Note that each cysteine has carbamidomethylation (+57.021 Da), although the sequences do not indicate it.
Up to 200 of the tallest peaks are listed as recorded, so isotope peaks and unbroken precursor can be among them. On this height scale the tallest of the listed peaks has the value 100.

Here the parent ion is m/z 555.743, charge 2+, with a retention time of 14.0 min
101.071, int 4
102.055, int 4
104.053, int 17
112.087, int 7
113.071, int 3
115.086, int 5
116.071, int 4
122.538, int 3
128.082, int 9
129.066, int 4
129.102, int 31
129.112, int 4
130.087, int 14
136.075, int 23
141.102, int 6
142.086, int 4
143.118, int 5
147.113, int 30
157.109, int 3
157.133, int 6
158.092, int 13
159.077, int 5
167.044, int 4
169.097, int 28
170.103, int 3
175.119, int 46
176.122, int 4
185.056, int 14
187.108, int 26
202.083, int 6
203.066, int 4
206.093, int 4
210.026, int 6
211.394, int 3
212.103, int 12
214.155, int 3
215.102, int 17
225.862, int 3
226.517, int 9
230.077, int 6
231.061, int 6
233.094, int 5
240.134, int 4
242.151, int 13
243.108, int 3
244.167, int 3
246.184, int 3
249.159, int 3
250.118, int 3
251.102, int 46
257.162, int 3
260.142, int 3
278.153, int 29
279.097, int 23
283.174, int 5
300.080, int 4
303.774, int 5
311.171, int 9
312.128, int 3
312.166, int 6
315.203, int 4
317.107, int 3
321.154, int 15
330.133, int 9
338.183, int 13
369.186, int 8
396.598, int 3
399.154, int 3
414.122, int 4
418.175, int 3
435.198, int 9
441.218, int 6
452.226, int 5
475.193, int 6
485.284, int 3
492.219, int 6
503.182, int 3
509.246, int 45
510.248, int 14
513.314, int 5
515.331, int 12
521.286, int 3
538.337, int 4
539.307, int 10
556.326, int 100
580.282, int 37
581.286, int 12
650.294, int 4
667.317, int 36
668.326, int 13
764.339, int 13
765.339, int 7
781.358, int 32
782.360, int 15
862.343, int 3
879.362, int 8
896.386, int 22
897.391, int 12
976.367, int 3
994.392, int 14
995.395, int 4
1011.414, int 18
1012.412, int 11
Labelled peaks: 175.119 y1 +R, 338.183 y2 +Y, 452.226 y3 +N, 509.246 y4 +G, 580.282 y5 +A, 667.317 y6 +S, 781.358 y7 +N, 896.386 y8 +D, 1011.414 y9 +D, 215.102 b2 +VD, 330.133 b3 +D, 157.109 y1-H2O, 158.092 y1-NH3, 321.154 y2-NH3, 435.198 y3-NH3, 492.219 y4-NH3, 650.294 y6-NH3, 764.339 y7-NH3, 879.362 y8-NH3, 994.392 y9-NH3, 187.108 a2, 101.071 int(AG-CO), 129.066 int(AG), 159.077 int(SA), 202.083 int(NS), 203.066 int(DD-CO), 230.077 int(DN), 231.061 int(DD), 243.108 int(AGN), 317.107 int(DNS), 112.087 immonium R-NH3, 129.112 immonium R, 136.075 immonium Y, 176.122 y1 isotope, 510.248 y4 isotope, 581.286 y5 isotope, 668.326 y6 isotope, 765.339 y7-NH3 isotope, 782.360 y7 isotope, 897.391 y8 isotope, 995.395 y9-NH3 isotope, 1012.412 y9 isotope
Candidate: VDDNSAGNYR - 99%
Mods: none; Formula: C44H67N15O19; Calculated monoisotopic mass: 1109.4738 Da; Intensity explained: 49%; Backbone bonds with an ion: 9 of 9; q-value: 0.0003; From protein: Aminopeptidase (CG5839, Q8SWX4); Protein positions: 48-57; Measured neutral mass: 1109.471 Da; Order not shown by the fragments: none

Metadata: Species of origin: Drosophila melanogaster. The study asks how Drosophila Neuroligin 2 (DNlg2) controls F-actin assembly at the neuromuscular junction. Mass spectrometry was used to find DNlg2-interacting proteins. One experiment used GFP-Trap pull-down of EGFP-tagged DNlg2 against a GFP-only control. The other used GST pull-downs of the extracellular and intracellular DNlg2 fragments incubated with adult fly head lysate. Protein digestion was performed with trypsin. Acquisition: HCD on Q Exactive.